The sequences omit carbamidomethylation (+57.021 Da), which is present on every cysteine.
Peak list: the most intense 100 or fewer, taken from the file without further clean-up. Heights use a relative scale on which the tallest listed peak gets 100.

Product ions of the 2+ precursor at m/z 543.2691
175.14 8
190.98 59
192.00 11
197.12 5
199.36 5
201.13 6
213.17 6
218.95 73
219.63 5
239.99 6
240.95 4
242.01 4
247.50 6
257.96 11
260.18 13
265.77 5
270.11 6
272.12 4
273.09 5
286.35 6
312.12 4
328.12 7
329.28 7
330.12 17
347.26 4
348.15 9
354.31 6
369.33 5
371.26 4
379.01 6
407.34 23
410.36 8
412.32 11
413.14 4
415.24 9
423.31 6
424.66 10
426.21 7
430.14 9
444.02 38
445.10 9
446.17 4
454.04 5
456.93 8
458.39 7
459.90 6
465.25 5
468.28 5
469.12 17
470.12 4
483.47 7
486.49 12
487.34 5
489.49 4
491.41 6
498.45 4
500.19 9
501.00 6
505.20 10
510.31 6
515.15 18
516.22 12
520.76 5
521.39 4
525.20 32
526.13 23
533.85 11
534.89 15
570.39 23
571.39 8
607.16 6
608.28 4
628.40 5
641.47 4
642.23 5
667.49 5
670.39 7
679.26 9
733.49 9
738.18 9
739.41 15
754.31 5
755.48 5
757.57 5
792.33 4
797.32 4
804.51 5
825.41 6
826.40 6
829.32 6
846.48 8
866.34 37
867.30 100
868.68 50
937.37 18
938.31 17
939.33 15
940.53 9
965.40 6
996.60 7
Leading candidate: FAEN[-17.0265]AYFIK
Estimated confidence: 75%
Other possibilities: something else, probability 25%
Explained peaks: 867.30 is y7; 218.95 is b2; 190.98 is a2; 407.34 is y3; 570.39 is y4; 330.12 is b3-H2O; 260.18 is y2; 679.26 is b6; 348.15 is b3; 738.18 is y6; 571.39 is y4 isotope; 201.13 is b2-H2O; 641.47 is y5

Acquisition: Taxonomy: Escherichia coli. The sample: material: cells. The peptides result from digestion with trypsin. The mass spectrometer used was LTQ Orbitrap Elite, with CID as the fragmentation method. MS2 resolution: low (0.5 m/z tolerance).